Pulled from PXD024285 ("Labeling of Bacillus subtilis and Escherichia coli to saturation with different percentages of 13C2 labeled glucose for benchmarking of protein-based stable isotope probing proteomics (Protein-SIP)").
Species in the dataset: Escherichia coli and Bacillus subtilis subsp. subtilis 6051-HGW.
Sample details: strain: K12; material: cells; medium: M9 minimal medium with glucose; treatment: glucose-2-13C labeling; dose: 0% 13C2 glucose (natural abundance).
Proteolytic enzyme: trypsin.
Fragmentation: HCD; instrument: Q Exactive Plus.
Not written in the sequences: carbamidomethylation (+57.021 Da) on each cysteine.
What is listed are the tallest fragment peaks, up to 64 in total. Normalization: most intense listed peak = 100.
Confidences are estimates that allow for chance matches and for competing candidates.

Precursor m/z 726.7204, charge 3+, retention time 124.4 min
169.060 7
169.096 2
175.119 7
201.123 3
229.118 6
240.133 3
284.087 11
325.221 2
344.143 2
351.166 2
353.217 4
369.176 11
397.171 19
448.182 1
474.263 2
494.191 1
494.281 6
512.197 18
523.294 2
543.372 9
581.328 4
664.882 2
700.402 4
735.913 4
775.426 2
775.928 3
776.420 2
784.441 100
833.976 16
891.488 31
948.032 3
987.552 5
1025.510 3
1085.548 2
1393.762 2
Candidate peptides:
- AN(-nh3)DIDVPAALIDSEIDVLRR (confidence 75%)
- something else (confidence 25%)
Precursor neutral mass: 2177.139 Da
Fragment assignments: 784.441 = y(14)++ | 891.488 = y(16)++ | 397.171 = b(4) | 512.197 = b(5) | 833.976 = y(15)++ | 369.176 = a(4) | 284.087 = b(3) | 543.372 = y(4) | 169.060 = b(2) | 175.119 = y(1) | 494.281 = y(8)++ | 229.118 = int DI | 987.552 = y(8) | 581.328 = int PAALID | 353.217 = int PAAL | 735.913 = y(13)++ | 700.402 = y(12)++ | 240.133 = int PAA | 775.928 = y(14)-NH3++ | 948.032 = y(17)++ | 201.123 = int DI-CO | 169.096 = int PA | 344.143 = int DID | 1085.548 = y(9)-NH3 | 664.882 = y(11)++ | 494.191 = b(5)-H2O